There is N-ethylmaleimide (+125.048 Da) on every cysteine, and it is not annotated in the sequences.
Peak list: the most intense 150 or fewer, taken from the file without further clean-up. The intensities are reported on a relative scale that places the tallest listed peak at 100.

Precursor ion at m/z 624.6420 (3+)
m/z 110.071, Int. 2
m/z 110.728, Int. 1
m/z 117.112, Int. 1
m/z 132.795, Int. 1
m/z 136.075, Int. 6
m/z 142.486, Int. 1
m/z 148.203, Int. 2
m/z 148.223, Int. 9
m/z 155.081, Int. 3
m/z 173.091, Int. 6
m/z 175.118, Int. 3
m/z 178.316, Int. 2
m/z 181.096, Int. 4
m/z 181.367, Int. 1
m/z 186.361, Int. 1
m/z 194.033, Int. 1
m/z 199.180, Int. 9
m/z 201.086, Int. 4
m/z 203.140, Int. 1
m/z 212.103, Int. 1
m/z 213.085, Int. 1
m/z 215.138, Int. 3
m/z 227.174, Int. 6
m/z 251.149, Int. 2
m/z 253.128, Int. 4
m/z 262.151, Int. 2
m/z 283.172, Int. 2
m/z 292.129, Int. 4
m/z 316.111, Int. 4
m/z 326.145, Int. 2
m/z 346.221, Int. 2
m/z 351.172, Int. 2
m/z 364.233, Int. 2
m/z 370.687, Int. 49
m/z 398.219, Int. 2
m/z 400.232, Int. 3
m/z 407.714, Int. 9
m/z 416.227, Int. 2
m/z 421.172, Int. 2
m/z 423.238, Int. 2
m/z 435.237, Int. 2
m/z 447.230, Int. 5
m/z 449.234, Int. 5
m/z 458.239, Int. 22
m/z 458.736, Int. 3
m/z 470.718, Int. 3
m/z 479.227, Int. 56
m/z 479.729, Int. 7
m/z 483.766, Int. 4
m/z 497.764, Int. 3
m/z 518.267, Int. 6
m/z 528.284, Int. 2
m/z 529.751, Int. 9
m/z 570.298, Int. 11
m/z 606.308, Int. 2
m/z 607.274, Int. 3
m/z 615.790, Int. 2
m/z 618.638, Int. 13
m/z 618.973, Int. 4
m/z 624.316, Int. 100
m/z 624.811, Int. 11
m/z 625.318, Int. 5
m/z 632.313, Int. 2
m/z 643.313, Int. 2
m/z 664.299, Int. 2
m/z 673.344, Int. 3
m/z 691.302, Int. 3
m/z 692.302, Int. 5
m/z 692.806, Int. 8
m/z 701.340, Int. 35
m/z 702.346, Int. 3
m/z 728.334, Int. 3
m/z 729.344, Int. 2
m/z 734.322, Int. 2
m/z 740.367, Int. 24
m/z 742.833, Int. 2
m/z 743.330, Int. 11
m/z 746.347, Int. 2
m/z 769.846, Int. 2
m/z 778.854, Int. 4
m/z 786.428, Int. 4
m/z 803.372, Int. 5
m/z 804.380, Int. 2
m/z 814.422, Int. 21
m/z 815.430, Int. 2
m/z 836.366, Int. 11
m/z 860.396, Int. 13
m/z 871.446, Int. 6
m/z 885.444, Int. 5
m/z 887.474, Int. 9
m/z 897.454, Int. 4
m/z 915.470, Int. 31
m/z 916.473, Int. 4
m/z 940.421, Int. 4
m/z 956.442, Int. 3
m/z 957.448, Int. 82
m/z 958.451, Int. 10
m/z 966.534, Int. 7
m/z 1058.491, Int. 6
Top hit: RTASPGMLTPGGNNAANSR
Confidence in the match: almost certain
Modified residues: none
Calculated monoisotopic mass: 1870.9068 Da
Bond coverage: 13 of 18
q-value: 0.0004
Neutral mass: 1870.904 Da
Residues whose order the peaks leave open: R1-S4, P5-G6, A16-N17
Ions assigned:
* 957.448 = y10
* 479.227 = y10++
* 701.340 = b7
* 915.470 = b9
* 458.239 = b9++
* 814.422 = b8
* 860.396 = y9
* 618.638 = precursor-H2O+++
* 570.298 = b6
* 958.451 = y10 M+1
* 887.474 = a9
* 407.714 = b8++
* 529.751 = y11++
* 479.729 = y10++ M+1
* 1058.491 = y11
* 173.091 = internal TA
* 518.267 = y5
* 449.234 = b9-H2O++
* 803.372 = y8
* 447.230 = y4
* 786.428 = a8
* 916.473 = b9 M+1
* 618.973 = precursor-H2O+++ M+1
* 897.454 = b9-H2O
* 940.421 = y10-NH3
* 215.138 = internal LT
* 673.344 = a7
* 155.081 = internal PG
* 702.346 = b7 M+1
* 458.736 = b9++ M+1
* 470.718 = y10-NH3++
* 175.118 = y1
* 497.764 = b10-H2O++
* 746.347 = y7
* 632.313 = y6
* 416.227 = b4
* 815.430 = b8 M+1
* 262.151 = y2
* 351.172 = b7++
* 804.380 = y8 M+1
* 326.145 = internal PGGN
* 212.103 = internal PGG

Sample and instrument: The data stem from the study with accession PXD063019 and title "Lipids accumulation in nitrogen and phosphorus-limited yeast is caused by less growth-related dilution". Organisms in this study: Yarrowia lipolytica and Rhodotorula toruloides. Experimental condition: strain: IFO0880; material: cells; method: label-free data-dependent acquisition, Orbitrap Fusion Lumos. Peptides were generated by digestion with trypsin. Fragmentation used: HCD.